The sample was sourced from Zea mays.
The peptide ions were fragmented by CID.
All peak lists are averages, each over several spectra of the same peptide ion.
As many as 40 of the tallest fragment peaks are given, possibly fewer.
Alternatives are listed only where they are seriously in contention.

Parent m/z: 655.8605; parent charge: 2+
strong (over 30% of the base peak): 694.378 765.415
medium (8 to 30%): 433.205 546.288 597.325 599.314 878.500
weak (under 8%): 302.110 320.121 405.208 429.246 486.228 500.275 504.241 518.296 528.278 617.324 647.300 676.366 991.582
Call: TSMLLAPPPGAAGK
Assignment confidence: 0.90
PTMs: none
Chemical formula: C58H99N15O17S
Calculated monoisotopic mass: 1309.7064 Da
Explained intensity: 93%
Cleavages seen: 6 of 13
Marked peaks: y6 (500.275), y7 (597.325), y8 (694.378), y9 (765.415), y10 (878.500), y11 (991.582), b3 (320.121), b4 (433.205), b5 (546.288), b6 (617.324), b3-H2O (302.110), b5-H2O (528.278), b6-H2O (599.314), a4 (405.208), a5 (518.296), internal MLLA (429.246)